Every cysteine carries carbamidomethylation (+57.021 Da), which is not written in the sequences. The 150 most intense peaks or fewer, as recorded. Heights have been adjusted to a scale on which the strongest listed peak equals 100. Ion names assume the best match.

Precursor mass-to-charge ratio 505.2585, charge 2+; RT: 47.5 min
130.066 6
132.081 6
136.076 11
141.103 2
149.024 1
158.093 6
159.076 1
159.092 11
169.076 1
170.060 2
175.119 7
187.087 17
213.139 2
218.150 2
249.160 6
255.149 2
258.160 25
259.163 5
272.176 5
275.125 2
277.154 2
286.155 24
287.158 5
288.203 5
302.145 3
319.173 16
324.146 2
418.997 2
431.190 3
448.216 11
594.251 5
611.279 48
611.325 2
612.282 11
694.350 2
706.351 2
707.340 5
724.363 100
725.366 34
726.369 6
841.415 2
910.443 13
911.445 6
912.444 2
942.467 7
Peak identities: 136.076 (Imm-Y); 158.093 (y1-NH3); 159.092 (Imm-W); 175.119 (y1); 249.160 (int LY-CO); 258.160 (a2); 259.163 (a2 isotope); 277.154 (int LY); 286.155 (b2); 287.158 (b2 isotope); 302.145 (y3-NH3); 319.173 (y3); 431.190 (y4-NH3); 448.216 (y4); 594.251 (y5-NH3); 611.279 (y5); 612.282 (y5 isotope); 706.351 (y6-H2O); 707.340 (y6-NH3); 724.363 (y6); 725.366 (y6 isotope); 726.369 (y6 2nd isotope); 910.443 (y7); 911.445 (y7 isotope); 912.444 (y7 2nd isotope)
Best match: VWLYEGSR
Estimated probability: 99%
Formula: C47H68N12O13
Monoisotopic mass: 1008.5029 Da
Error: -0.4 ppm
Share of listed intensity explained: 84%
Cleavages seen: 6 of 7
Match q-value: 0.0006
From protein: Carnitine O-palmitoyltransferase 1, muscle isoform (Cpt1b, Q924X2)
Position in protein: 346-353
Species: Mus musculus

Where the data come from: The biological material was derived from Mus musculus. The sample: material: soleus muscle fiber sarcoplasm, laser-microdissected; extract: tryptic digest. Digestion protease: trypsin. Instrument = Q Exactive.